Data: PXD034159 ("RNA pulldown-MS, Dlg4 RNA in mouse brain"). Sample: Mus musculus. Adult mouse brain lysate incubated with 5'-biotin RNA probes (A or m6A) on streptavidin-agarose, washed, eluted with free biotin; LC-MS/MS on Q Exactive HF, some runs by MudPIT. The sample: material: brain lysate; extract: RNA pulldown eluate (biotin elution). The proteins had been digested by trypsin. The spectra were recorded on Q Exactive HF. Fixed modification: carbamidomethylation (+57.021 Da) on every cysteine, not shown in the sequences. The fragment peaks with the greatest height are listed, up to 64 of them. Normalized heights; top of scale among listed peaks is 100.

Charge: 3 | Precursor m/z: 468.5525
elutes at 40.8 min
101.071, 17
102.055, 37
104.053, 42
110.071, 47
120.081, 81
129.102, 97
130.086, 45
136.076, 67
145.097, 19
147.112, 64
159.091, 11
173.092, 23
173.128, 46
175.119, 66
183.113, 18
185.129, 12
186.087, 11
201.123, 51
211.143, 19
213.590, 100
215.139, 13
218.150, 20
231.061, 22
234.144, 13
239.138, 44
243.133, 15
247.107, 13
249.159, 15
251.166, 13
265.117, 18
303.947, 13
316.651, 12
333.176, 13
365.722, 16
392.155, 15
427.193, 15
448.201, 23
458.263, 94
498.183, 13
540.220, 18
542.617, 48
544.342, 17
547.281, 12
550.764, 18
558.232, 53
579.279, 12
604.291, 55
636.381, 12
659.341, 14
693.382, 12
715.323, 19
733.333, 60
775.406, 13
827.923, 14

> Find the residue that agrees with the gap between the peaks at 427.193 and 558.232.
Gap 131.039: methionine (M), residue mass 131.040.

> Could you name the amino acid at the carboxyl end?
Lysine, written K.

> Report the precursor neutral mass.
(m/z − 1.00728) × 3 = 1402.636 Da.

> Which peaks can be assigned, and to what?
y(1) +K at 147.112 | y(2) +A at 218.150 | y(3) +D at 333.176 | y(4) +D at 448.201 | y(6) +GV at 604.291 | y(7) +E at 733.333 | b(2) +QG at 186.087 | b(5) +GSP at 427.193 | b(6) +M at 558.232 | y(1)-H2O at 129.102 | y(1)-NH3 at 130.086 | y(2)-NH3 at 201.123 | y(7)-H2O at 715.323 | b(6)-H2O at 540.220 | a(1) at 101.071 | E immonium at 102.055 | M immonium at 104.053

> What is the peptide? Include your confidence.
QGGSPMIEGVDDAK 99%

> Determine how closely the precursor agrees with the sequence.
The error is -3.0 ppm relative to the theoretical m/z of 468.5539.

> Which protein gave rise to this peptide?
Unconventional myosin-Va (Myo5a, Q99104), residues 290 to 303.

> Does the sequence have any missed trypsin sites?
None were missed.

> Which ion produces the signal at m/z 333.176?
You are looking at y(3) at m/z 333.176, which corresponds to the last 3 residues (DAK), charge 1+.